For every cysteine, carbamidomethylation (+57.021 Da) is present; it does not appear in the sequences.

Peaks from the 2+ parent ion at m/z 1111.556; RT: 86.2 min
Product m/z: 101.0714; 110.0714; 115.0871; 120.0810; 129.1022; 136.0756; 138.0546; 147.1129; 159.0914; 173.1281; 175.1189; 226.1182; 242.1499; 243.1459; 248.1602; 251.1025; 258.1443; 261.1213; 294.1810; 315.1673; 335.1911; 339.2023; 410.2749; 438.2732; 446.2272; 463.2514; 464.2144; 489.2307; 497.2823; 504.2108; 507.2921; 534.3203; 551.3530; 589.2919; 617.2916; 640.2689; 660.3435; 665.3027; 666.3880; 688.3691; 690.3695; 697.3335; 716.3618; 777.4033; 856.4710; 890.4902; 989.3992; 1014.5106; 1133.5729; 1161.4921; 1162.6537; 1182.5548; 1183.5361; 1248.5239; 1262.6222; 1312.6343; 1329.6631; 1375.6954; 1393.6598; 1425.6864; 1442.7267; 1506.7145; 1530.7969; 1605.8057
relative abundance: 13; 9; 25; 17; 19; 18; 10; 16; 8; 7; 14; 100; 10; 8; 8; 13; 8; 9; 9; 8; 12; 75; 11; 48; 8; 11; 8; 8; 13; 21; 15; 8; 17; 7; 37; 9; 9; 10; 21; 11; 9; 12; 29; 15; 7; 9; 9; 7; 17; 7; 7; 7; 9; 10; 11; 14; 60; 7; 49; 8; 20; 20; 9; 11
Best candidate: DYPQLVLPNFDM[Oxidation]LYNHVK
Conf.: 90%
Explained intensity: 51% | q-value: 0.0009 | Taxon: Homo sapiens | Neutral mass: 2221.097 Da | Stretches of unproven order: D1-Q4, P8-N9, F10-L13, N15-V17
Matched peaks:
  101.0714 Imm-Q
  110.0714 Imm-H
  120.0810 Imm-F
  129.1022 y1-H2O+
  136.0756 Imm-Y
  147.1129 y1+
  251.1025 a2+
  339.2023 int(PQL)
  438.2732 int(PQLV)
  497.2823 y4+
  504.2108 b4+
  551.3530 int(PQLVL)
  617.2916 b5+
  660.3435 y5+
  688.3691 a6+
  697.3335 y11++
  716.3618 b6+
  856.4710 y7-CH4SO+
  1182.5548 y9+
  1329.6631 y11-CH4SO+
  1393.6598 y11+
  1506.7145 y12+
  1605.8057 y13+

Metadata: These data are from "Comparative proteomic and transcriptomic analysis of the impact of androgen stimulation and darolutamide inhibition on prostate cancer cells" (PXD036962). The sample material stems from Homo sapiens. Digestion was done with trypsin. MS/MS on Q Exactive Plus, fragmentation by HCD.